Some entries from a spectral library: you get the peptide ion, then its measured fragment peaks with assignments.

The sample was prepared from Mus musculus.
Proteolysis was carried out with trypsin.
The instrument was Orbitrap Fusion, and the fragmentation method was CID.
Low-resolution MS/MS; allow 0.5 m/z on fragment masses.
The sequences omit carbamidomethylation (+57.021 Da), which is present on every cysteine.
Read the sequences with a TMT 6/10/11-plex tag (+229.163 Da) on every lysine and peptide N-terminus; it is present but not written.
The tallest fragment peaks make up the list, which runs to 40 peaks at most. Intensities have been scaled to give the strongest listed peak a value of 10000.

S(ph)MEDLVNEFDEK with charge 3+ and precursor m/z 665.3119
[244.20, 1138]
[376.32, 7354] (y1+)
[377.36, 1199] (y1+ iso1)
[384.27, 1584] (y4++)
[392.13, 1210]
[489.28, 1287]
[492.82, 3401] (b6++)
[496.88, 3301] (y6-H2O++)
[505.63, 10000] (y6++)
[506.50, 2893]
[549.87, 1589] (b7++)
[602.42, 3186]
[603.33, 1088]
[614.12, 9575] (b8++)
[614.84, 9551]
[620.25, 9478] (y3+)
[621.20, 2007] (y3+ iso1)
[628.78, 1182]
[632.86, 1256] (precursor-H3PO4+++)
[641.05, 1333]
[649.27, 1562]
[653.35, 2261]
[687.94, 5361] (b9++)
[705.50, 1405]
[717.53, 1428]
[749.47, 1587] (y4-H2O+)
[767.42, 5786] (y4+)
[795.70, 1140]
[810.56, 1592]
[878.05, 1204]
[879.01, 1237]
[885.35, 2581] (b5+)
[886.40, 1344] (b5+ iso1)
[896.65, 1135]
[984.43, 9902] (b6+)
[985.48, 2517] (b6+ iso1)
[1010.40, 1569] (y6+)
[1098.47, 2209] (b7+)
[1227.51, 2272] (b8+)
[1228.46, 1603] (b8+ iso1)
Posterior probability: 0.99